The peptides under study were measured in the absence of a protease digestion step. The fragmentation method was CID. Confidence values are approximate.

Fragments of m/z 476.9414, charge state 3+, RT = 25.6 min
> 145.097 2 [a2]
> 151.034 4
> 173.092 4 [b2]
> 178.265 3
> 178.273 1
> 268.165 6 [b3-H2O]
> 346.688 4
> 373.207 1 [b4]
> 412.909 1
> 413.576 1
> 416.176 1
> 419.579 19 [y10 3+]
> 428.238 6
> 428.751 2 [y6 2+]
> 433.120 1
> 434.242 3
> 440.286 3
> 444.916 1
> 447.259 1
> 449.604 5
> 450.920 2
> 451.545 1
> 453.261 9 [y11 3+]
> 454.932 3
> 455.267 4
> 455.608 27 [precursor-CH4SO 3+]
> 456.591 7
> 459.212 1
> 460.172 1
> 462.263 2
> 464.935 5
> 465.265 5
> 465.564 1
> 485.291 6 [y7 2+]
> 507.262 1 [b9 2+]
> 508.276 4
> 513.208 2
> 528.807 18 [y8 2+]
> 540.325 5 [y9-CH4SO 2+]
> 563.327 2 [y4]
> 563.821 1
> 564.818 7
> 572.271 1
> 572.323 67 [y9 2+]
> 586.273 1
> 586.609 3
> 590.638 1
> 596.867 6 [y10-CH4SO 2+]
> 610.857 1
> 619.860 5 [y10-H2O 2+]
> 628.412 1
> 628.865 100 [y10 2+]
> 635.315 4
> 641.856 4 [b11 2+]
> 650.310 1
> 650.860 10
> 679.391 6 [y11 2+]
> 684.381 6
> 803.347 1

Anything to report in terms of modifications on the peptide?
Yes, record oxidation on M9.

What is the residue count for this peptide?
12 residues long.

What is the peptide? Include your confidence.
1. ATLSSIRHM[+15.9949]IRK: confident, 99%